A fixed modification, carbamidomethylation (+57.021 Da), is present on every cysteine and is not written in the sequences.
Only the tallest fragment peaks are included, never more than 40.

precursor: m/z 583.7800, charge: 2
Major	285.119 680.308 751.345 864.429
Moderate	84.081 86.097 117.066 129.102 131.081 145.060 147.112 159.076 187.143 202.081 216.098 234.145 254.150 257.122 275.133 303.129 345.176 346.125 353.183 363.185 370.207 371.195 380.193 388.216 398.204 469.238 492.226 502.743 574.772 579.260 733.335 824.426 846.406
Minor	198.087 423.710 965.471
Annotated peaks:
84.081,imm(K-NH3)
86.097,imm(L/I)
117.066,a2
129.102,y1-H2O
131.081,internal GT-CO
145.060,b2
147.112,y1
159.076,internal GT
198.087,internal GGT-H2O
202.081,b3
216.098,internal GGT
234.145,y2
275.133,a4
285.119,b4-H2O
303.129,b4
345.176,y3-H2O
346.125,internal SEE
363.185,y3
398.204,b5-H2O
423.710,y8-H2O(2+)
469.238,b6-H2O
492.226,y4
502.743,y10-H2O(2+)
574.772,precursor-H2O(2+)
579.260,y5
680.308,y6
733.335,y7-H2O
751.345,y7
864.429,y8
965.471,y9
Interpretation: SGGTLATSEESK [almost certain]
Modifications: none
Elemental formula: C46H79N13O22
Calculated monoisotopic mass: 1165.5463 Da
Error: -0.7 ppm
Cleavages seen: 10 of 11
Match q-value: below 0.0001
Observed mass: 1165.545 Da

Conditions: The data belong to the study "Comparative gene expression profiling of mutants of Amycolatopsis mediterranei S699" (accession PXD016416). The sample is from Amycolatopsis mediterranei S699. Conditions of this sample: material: cells. Proteolytic enzyme: trypsin. Acquisition instrument: Q Exactive.